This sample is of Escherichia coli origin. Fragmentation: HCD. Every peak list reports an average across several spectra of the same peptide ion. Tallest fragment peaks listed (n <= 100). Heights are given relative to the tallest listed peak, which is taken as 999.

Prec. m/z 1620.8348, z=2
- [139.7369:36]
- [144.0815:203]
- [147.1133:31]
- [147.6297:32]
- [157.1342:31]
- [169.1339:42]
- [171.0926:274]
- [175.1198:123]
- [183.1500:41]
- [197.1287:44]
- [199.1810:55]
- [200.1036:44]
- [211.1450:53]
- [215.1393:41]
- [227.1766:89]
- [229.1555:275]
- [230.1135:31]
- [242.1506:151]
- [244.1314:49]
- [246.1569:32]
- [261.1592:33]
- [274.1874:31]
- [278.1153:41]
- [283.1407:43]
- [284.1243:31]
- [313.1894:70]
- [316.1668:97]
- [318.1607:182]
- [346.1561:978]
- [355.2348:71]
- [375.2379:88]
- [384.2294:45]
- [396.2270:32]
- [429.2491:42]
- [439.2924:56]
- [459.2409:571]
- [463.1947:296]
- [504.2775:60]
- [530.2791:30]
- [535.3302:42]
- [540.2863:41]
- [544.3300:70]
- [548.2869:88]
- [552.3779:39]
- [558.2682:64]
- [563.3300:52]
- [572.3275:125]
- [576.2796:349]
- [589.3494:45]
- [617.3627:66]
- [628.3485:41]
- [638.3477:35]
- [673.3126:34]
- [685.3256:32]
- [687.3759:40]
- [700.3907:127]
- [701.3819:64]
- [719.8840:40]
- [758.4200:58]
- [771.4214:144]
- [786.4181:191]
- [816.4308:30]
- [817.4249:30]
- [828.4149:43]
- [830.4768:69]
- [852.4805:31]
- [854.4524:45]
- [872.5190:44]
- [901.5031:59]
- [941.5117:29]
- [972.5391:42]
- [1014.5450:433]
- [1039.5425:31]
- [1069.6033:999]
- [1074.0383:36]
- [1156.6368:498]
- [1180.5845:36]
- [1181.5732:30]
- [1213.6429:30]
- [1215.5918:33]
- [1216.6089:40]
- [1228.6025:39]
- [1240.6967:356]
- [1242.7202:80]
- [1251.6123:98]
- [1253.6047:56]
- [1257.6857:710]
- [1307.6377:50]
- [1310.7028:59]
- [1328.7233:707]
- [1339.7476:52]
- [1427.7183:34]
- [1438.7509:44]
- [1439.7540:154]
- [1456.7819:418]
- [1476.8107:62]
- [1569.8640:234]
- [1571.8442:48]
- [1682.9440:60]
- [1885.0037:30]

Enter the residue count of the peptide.
It has 28 residues.

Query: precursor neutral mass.
Using (m/z − 1.00728) × 2, the mass is 3239.655 Da.

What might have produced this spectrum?
WHQNGLVM(ox)DKWFILQATSPAANVLETVR (strong)

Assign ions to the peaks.
175.12 y1
274.19 y2
313.19 int LQA
355.23 int ILQ
375.24 y3
384.23 int NGLV
504.28 y4
617.36 y5
719.88 y14-H2O++
830.48 y7
901.50 y8
972.54 y9
1069.60 y10
1156.64 y11
1257.69 y12
1310.70 y13-H2O
1328.72 y13
1439.75 y14-NH3
1456.78 y14
1569.86 y15
1682.94 y16